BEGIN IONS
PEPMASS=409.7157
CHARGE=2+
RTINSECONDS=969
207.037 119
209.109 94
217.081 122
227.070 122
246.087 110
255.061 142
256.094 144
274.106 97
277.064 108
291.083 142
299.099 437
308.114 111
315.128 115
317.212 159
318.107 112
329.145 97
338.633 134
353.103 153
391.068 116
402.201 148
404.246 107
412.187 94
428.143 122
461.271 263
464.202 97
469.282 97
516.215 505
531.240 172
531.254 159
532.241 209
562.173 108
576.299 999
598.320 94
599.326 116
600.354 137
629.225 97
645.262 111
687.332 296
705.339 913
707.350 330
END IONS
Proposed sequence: LEDGSGLK [99%]
Elemental formula: C34H59N9O14; Precursor mass error: -1.6 ppm; Matched intensity: 35%; Bonds covered: 5 of 7; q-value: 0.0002; Protein match: Two-component receiver protein SpdR (spdR, A0A0H3C6B9); Taxon: Caulobacter vibrioides; Precursor neutral mass: 817.417 Da
Fragment matches: y3 (317.212); y4 (404.246); y5 (461.271); y6 (576.299); y7-H2O (687.332); y7 (705.339)

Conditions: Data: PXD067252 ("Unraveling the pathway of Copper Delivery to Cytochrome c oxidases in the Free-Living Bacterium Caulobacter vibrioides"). The sample comes from Caulobacter vibrioides NA1000. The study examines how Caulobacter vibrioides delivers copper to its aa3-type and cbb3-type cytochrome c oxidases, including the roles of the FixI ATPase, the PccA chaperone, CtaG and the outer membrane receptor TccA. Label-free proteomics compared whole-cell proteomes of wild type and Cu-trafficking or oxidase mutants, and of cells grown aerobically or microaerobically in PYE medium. Conditions of this sample: strain: NA1000; material: whole cells. Enzyme: trypsin. Instrument | timsTOF Pro.